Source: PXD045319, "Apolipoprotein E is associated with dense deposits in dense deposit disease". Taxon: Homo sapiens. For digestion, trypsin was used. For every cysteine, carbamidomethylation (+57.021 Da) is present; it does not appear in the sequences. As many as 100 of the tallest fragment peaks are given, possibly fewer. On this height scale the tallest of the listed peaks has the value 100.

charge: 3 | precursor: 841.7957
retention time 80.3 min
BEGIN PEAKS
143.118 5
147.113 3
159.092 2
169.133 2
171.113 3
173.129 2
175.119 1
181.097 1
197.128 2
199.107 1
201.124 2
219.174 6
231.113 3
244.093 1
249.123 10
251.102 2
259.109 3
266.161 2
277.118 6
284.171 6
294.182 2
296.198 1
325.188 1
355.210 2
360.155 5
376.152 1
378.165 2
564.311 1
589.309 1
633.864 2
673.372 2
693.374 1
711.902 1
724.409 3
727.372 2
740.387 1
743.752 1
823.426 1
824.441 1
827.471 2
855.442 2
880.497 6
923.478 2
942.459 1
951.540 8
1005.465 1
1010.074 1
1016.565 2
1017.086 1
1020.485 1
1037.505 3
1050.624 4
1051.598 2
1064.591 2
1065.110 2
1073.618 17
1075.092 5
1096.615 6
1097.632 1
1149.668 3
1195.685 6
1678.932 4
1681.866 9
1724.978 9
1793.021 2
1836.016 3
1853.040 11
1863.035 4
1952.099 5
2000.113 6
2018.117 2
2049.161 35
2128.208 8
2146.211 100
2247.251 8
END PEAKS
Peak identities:
147.113 → y1+
284.171 → y2+
355.210 → y3+
724.409 → y7+
880.497 → y9+
951.540 → y10+
1149.668 → y12+
827.471 → y16++
1724.978 → y17+
1853.040 → y18+
1952.099 → y19+
2049.161 → y20+
2146.211 → y21+
1073.618 → y21++
2247.251 → y22+
277.118 → b2+
378.165 → b3+
266.161 → y2-H2O+
1836.016 → y18-NH3+
1016.565 → y20-NH3++
1065.110 → y21-NH3++
259.109 → b2-H2O+
360.155 → b3-H2O+
249.123 → a2+
143.118 → VA-CO internal
169.133 → PV-CO internal
171.113 → VA internal
181.097 → TP-H2O internal
197.128 → PV internal
199.107 → TP internal
294.182 → PPV internal
325.188 → PVQ internal
564.311 → PPVQAA internal
Top candidate: EFTPPVQAAYQK(+14.02)VVAGVANALAHK 85%
Modified residues: methylation on K12
Theoretical neutral mass: 2522.3645 Da
Precursor mass error: +0.3 ppm
Share of listed intensity explained: 72%
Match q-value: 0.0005
Protein match: Hemoglobin subunit beta (HBB, P68871)
Protein positions: 122-145
Species: Homo sapiens